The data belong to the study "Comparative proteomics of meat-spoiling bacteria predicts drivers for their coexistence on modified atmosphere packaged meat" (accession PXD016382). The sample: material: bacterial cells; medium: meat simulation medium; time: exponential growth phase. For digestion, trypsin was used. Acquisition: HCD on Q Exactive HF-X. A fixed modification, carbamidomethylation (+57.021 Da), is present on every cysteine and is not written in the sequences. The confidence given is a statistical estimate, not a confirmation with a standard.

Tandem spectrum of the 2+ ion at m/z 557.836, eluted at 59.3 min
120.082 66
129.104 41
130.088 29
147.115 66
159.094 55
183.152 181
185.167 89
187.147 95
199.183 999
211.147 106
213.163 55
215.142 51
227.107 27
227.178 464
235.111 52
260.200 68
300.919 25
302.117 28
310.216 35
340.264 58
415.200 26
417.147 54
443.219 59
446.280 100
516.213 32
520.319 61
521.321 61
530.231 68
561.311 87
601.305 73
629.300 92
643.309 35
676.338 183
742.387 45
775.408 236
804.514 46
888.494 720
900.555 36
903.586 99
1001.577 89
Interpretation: IILVDDWLK
Confidence in the match: 0.99
Modifications: none
Molecular formula: C54H87N11O14
Theoretical neutral mass: 1113.6434 Da
Bond coverage: 8 of 8
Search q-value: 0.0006
Source protein: ABC transporter domain-containing protein (RAK27_01155, A0AAW9JU97)
Protein positions: 127-135
Identified fragments: 129.104 y1-H2O | 130.088 y1-NH3 | 147.115 y1 | 159.094 Imm-W | 185.167 int(LV-CO) | 199.183 a2 | 213.163 int(LV) | 227.178 b2 | 260.200 y2 | 302.117 int(DW) | 340.264 b3 | 415.200 int(DWL) | 417.147 int(DDW) | 443.219 int(LVDD) | 446.280 y3 | 516.213 int(VDDW) | 530.231 int(DDWL) | 561.311 y4 | 676.338 y5 | 775.408 y6 | 888.494 y7 | 1001.577 y8